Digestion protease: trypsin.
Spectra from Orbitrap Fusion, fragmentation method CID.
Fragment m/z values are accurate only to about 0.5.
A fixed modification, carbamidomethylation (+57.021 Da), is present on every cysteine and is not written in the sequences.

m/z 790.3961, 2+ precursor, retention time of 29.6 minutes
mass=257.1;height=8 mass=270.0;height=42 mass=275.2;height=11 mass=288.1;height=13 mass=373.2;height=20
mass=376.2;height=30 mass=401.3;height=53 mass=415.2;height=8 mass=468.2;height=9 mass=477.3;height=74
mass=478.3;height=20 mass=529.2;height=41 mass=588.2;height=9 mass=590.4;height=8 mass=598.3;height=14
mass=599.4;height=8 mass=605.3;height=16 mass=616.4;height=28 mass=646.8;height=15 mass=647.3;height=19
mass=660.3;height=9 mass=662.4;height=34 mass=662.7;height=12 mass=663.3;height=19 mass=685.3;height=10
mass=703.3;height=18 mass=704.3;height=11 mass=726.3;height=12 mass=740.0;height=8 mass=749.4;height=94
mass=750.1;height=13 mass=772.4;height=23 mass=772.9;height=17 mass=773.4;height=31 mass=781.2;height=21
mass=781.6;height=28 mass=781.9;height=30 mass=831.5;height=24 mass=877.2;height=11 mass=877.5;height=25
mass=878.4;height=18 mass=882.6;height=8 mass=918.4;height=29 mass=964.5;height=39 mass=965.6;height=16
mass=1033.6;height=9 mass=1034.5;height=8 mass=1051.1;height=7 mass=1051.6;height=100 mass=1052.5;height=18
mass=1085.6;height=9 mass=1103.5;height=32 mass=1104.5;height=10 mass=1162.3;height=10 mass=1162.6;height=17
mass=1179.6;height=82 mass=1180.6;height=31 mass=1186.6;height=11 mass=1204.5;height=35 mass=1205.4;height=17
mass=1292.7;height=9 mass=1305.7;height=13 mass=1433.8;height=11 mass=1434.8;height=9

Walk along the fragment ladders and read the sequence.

The uncharged mass of the precursor at m/z 790.3961 (2+) is 1578.778 Da.

Stepping through the y ions from the C-terminus, beginning from water plus a proton (19.018):
y2 275.2: +256.2 = perhaps K/Q + K/Q
y3 376.2: +101.0 = T
y4 477.3: +101.1 = T
y5 605.3: +128.0 = K/Q
y6 662.4: +57.1 = G
y7 749.4: +87.0 = S
y8 877.5: +128.1 = K/Q
y9 964.5: +87.0 = S
y10 1051.6: +87.1 = S
y11 1179.6: +128.0 = K/Q
y12 1292.7: +113.1 = L/I
The whole peptide (MH+) lies 287.1 above the last y ion, matching a gap (could be M + R, or T + W, in either order)

b series (read from the N-terminus; start 1.007, a proton):
b? 288.1: +287.1 = a gap (could be M + R, or T + W, in either order)
b? 401.3: +113.2 = L/I
b? 529.2: +127.9 = K/Q
b? 616.4: +87.2 = S
b? 703.3: +86.9 = S
b? 831.5: +128.2 = K/Q
b? 918.4: +86.9 = S
b? 1103.5: +185.1 = a gap (could be A + N, or G + K/Q, in either order)
b? 1204.5: +101.0 = T
b? 1305.7: +101.2 = T
b? 1433.8: +128.1 = K/Q
From the last b ion to the whole peptide (MH+ - H2O): 128.0 = K/Q

What the steps support is [gap 287.1]L(K/Q)SS(K/Q)SG(K/Q)TT(K/Q)(K/Q); they leave the rest open. Mass does not tell L from I, so L stands for either.

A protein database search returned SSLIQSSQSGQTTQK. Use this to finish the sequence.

- SSL: calculated 287.148, observed 287.1
Whole peptide: calculated 1578.785 Da, measured 1578.778.

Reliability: near certain, 99%
Peaks accounted for: 257.1 is y2-H2O | 275.2 is y2 | 288.1 is b3 | 373.2 is a4 | 376.2 is y3 | 401.3 is b4 | 477.3 is y4 | 478.3 is y4 isotope | 529.2 is b5 | 588.2 is y5-NH3 or a6 | 590.4 is y11++ | 598.3 is b6-H2O | 605.3 is y5 | 616.4 is b6 | 646.8 is y12++ | 662.4 is y6 | 685.3 is b7-H2O | 703.3 is b7 | 704.3 is b7 isotope | 749.4 is y7 | 781.6 is prec-H2O++ | 831.5 is b8 | 877.5 is y8 | 878.4 is y8 isotope | 918.4 is b9 | 964.5 is y9 | 965.6 is y9 isotope | 1051.6 is y10 | 1052.5 is y10 isotope | 1085.6 is b11-H2O | 1103.5 is b11 | 1104.5 is b11 isotope | 1162.6 is y11-NH3 | 1179.6 is y11 | 1180.6 is y11 isotope | 1186.6 is b12-H2O | 1204.5 is b12 | 1205.4 is b12 isotope | 1292.7 is y12 | 1305.7 is b13 | 1433.8 is b14 | 1434.8 is b14 isotope